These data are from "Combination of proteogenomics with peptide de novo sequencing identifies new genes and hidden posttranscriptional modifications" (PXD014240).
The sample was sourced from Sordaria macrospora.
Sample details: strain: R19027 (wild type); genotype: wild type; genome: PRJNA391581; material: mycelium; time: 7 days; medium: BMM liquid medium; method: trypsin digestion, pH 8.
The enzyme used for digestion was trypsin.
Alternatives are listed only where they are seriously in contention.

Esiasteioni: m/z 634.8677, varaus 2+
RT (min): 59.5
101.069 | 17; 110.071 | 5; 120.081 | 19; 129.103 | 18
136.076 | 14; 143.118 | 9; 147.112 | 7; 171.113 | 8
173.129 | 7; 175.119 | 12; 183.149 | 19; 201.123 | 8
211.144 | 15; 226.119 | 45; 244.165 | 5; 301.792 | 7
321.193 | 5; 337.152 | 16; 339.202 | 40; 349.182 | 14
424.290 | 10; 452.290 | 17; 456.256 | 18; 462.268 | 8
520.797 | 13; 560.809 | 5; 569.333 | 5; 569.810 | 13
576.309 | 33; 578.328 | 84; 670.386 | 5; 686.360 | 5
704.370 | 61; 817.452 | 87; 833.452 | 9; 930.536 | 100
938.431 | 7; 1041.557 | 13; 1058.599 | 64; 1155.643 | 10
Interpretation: LPQLLQNLSSR - firm, 99%
Chemical formula: C55H97N17O17 | Error: -3.1 ppm | Share of listed intensity explained: 78% | Bond coverage: 9 of 10 | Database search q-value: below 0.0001 | Protein: V-type proton ATPase subunit H (SMACR_04272, A0A8S9A232) | Protein positions: 325-335 | Taxon: Sordaria macrospora
Ions assigned: 930.536 = y8, 817.452 = y7, 578.328 = y10^2, 1058.599 = y9, 704.370 = y6, 226.119 = internal PQ, 339.202 = b3, 576.309 = y5, 183.149 = a2, 452.290 = b4, 211.144 = b2, 349.182 = y3, 520.797 = y9-H2O^2, 569.810 = y10-NH3^2, 175.119 = y1, 424.290 = a4, 1155.643 = y10, 201.123 = internal LS, 462.268 = y4, 173.129 = internal LS-CO, 321.193 = b3-H2O, 686.360 = y6-H2O